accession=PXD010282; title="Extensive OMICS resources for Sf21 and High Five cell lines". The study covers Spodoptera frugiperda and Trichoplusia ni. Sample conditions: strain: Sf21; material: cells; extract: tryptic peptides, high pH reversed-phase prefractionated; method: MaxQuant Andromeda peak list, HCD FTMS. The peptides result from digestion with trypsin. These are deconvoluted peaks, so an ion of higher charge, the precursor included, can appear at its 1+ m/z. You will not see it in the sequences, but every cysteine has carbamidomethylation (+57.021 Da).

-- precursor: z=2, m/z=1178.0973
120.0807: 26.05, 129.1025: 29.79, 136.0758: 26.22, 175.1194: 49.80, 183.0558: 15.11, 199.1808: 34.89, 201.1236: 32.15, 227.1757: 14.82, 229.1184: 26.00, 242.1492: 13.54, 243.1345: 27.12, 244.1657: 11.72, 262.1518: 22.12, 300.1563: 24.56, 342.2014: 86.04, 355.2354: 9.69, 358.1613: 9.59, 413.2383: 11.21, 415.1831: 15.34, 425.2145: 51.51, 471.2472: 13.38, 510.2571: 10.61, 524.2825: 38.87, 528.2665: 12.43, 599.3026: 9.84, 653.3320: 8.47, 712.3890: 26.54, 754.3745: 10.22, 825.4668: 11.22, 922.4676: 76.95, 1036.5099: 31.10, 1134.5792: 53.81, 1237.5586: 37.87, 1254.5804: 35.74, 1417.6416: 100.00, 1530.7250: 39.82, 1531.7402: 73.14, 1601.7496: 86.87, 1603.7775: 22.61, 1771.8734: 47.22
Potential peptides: {"ILDLEGLAIYW[Dioxidation]NPATEVYSR": "probable"}
Modifications: dioxidation on W11 | Chemical formula: C108H163N25O34 | Monoisotopic mass: 2354.1794 Da | Mass error: +0.3 ppm | Intensity explained: 83% | Backbone bonds with an ion: 15 of 19 | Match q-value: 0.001 | Protein's organism: Spodoptera frugiperda | Neutral mass: 2354.180 Da
Assigned peaks:
120.0807: 26.05 "?", 129.1025: 29.79 "?", 136.0758: 26.22 "imm Y", 175.1194: 49.80 "y1", 183.0558: 15.11 "?", 199.1808: 34.89 "a2", 201.1236: 32.15 "internal-LD-CO", 227.1757: 14.82 "b2", 229.1184: 26.00 "internal-LD", 242.1492: 13.54 "internal-GLA", 243.1345: 27.12 "internal-LE", 244.1657: 11.72 "?", 262.1518: 22.12 "y2", 300.1563: 24.56 "internal-LEG", 342.2014: 86.04 "b3", 355.2354: 9.69 "internal-GLAI", 358.1613: 9.59 "internal-DLE", 413.2383: 11.21 "internal-LEGL", 415.1831: 15.34 "internal-DLEG", 425.2145: 51.51 "y3", 471.2472: 13.38 "internal-LDLE", 510.2571: 10.61 "?", 524.2825: 38.87 "y4", 528.2665: 12.43 "?", 599.3026: 9.84 "?", 653.3320: 8.47 "y5", 712.3890: 26.54 "?", 754.3745: 10.22 "y6", 825.4668: 11.22 "b8", 922.4676: 76.95 "y8", 1036.5099: 31.10 "y9", 1134.5792: 53.81 "?", 1237.5586: 37.87 "y10-NH3", 1254.5804: 35.74 "y10", 1417.6416: 100.00 "y11", 1530.7250: 39.82 "y12", 1531.7402: 73.14 "y12 isotope", 1601.7496: 86.87 "y13", 1603.7775: 22.61 "?", 1771.8734: 47.22 "y15"